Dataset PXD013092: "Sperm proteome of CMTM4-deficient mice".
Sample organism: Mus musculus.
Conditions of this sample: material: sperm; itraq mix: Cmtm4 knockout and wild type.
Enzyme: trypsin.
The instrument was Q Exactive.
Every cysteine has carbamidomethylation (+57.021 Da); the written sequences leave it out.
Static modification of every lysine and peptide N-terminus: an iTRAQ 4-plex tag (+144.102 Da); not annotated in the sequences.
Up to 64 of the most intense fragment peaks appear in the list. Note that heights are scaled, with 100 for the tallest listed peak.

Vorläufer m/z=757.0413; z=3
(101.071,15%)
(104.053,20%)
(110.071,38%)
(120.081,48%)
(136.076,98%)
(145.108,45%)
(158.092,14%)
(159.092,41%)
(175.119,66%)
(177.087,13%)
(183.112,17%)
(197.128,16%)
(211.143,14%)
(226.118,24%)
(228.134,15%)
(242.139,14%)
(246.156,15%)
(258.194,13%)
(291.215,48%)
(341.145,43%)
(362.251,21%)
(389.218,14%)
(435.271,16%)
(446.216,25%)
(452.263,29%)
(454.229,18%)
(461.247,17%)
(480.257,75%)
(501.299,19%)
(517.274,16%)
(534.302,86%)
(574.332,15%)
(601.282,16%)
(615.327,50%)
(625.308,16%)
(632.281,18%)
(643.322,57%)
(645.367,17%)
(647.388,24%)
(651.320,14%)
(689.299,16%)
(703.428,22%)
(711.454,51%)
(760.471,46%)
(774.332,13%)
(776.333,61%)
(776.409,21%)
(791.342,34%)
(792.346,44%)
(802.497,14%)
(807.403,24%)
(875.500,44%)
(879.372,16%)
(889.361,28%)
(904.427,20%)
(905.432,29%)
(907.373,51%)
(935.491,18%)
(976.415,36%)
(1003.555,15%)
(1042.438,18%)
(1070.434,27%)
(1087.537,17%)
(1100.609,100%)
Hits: {"WN(deam)GEGSMYVPQDLLPVYR": "98%"}
Formula: C101[13C]3H153N24[15N]O30S
Calculated monoisotopic mass: 2268.1007 Da
Precursor mass error: +0.6 ppm
Share of listed intensity explained: 52%
Protein: Pyridoxal kinase (Pdxk, Q8K183)
Position in protein: 120-137
Neutral mass: 2268.102 Da
Fragment annotation: imm(Q) = 101.07; imm(M) = 104.05; imm(Y) = 136.08; intact tag = 145.11; y(1)-NH3 = 158.09; imm(W) = 159.09; y(1) = 175.12; internal VP = 197.13; internal LP = 211.14; internal PQ = 226.12; internal PQD = 341.15; b(2) = 446.22; internal PQDL = 454.23; y(4)-NH3 = 517.27; y(4) = 534.30; b(4) = 632.28; y(5) = 647.39; b(5) = 689.30; y(6) = 760.47; b(6) = 776.33; y(7) = 875.50; a(7) = 879.37; b(7)-H2O = 889.36; b(7) = 907.37; y(8) = 1003.56; a(8) = 1042.44; b(8) = 1070.43; y(9) = 1100.61